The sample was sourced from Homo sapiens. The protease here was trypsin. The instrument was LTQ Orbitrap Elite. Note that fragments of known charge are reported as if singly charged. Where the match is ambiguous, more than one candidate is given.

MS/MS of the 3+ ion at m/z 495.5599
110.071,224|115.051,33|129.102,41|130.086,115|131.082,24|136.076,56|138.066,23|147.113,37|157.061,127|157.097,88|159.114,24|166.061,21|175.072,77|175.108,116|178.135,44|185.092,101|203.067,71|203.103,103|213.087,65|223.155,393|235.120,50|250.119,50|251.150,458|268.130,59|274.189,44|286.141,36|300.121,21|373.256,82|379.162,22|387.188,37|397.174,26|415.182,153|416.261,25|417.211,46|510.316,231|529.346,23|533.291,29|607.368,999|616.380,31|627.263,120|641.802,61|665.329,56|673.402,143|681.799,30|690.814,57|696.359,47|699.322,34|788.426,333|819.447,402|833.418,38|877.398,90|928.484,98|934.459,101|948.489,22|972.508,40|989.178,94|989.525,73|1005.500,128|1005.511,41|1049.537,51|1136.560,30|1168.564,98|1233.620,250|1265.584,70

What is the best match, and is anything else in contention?
#1 SN[+0.9840]NYATHYAESVK (prob. 0.98)

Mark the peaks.
110.071 → imm H
129.102 → y1-H2O
130.086 → y1-NH3
136.076 → imm Y
147.113 → y1
175.072 → a2
203.067 → b2
417.211 → y7^2+
533.291 → y5
641.802 → y11^2+
690.814 → y12-NH3^2+
696.359 → y6
699.322 → y12^2+
833.418 → y7
934.459 → y8
1005.500 → y9
1168.564 → y10
1265.584 → y11-NH3

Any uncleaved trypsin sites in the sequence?
The peptide contains none.

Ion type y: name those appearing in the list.
y1, y5, y6, y7, y8, y9, y10, y11 and y12.

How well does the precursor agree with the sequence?
The deviation from the calculated m/z of 495.5599 is 0.0 ppm.

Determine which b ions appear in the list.
b2.